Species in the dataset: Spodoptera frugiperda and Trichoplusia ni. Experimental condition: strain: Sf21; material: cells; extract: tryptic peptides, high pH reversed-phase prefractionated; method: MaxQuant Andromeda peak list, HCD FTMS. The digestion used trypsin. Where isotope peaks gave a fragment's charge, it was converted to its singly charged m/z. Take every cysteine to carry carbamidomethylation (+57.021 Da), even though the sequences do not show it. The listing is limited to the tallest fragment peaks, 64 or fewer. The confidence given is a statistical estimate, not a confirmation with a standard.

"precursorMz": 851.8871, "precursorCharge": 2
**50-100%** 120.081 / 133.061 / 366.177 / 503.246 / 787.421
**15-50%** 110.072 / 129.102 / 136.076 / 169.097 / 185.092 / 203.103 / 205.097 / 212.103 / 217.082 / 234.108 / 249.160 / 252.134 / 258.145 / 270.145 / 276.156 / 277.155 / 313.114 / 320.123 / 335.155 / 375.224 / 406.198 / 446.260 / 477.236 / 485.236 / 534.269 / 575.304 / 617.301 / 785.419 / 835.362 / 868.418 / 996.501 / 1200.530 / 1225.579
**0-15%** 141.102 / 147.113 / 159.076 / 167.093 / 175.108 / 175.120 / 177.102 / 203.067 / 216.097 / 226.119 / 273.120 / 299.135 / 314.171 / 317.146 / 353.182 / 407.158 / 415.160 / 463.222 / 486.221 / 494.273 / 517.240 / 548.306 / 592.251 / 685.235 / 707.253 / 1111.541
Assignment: FGDSANDKPGPNPATTN
Confidence: 99%
Mods: none
Explained intensity: 63%
Cleavages seen: 13 of 16
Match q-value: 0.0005
Measured neutral mass: 1701.760 Da
Assigned peaks: 120.081 [imm(F)], 133.061 [y1], 141.102 [internal PA-CO], 159.076 [internal SA], 169.097 [internal PA], 175.108 [internal TT-CO], 177.102 [a2], 185.092 [internal TT-H2O], 203.067 [internal DS], 203.103 [internal TT], 205.097 [b2], 212.103 [internal PN], 216.097 [y2-H2O], 217.082 [y2-NH3], 234.108 [y2], 252.134 [internal PGP], 270.145 [internal PAT], 273.120 [internal SAN], 317.146 [y3-H2O], 320.123 [b3], 335.155 [y3], 366.177 [internal PGPN], 406.198 [y4], 407.158 [b4], 485.236 [y5-H2O], 486.221 [y5-NH3], 503.246 [y5], 534.269 [internal PGPNPA], 592.251 [b12-NH3++], 617.301 [y6], 707.253 [b7], 835.362 [b8], 868.418 [y9], 996.501 [y10], 1111.541 [y11], 1200.530 [b12], 1225.579 [y12]